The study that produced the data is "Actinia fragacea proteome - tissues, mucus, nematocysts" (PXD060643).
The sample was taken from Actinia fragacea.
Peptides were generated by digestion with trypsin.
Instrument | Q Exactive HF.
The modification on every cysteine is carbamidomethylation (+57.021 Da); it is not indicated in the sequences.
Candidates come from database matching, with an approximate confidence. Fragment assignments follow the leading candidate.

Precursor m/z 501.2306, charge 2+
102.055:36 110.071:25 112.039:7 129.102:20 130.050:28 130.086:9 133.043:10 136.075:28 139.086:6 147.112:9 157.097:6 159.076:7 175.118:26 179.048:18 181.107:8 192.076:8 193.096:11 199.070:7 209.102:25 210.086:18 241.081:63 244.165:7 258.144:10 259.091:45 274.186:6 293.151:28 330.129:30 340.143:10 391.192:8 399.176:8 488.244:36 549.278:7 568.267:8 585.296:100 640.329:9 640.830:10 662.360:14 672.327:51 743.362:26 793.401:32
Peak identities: 102.06: a1; 130.05: b1; 159.08: internal AS; 175.12: y1; 241.08: b2-H2O; 259.09: b2; 293.15: y5²⁺; 330.13: b3; 391.19: y3; 488.24: y4; 568.27: y5-NH3; 585.30: y5; 672.33: y6; 743.36: y7
Proposed peptides: {"[+42.0106]-SEASPPSER": "99%"}
Share of listed intensity explained: 60%
Backbone bonds with an ion: 7 of 8
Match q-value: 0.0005
Source protein: Uncharacterized protein ZK1073.1-like (LOC116302426, A0A6P8IKT5)
Location: 2-10
Order not shown by the fragments: S7-E8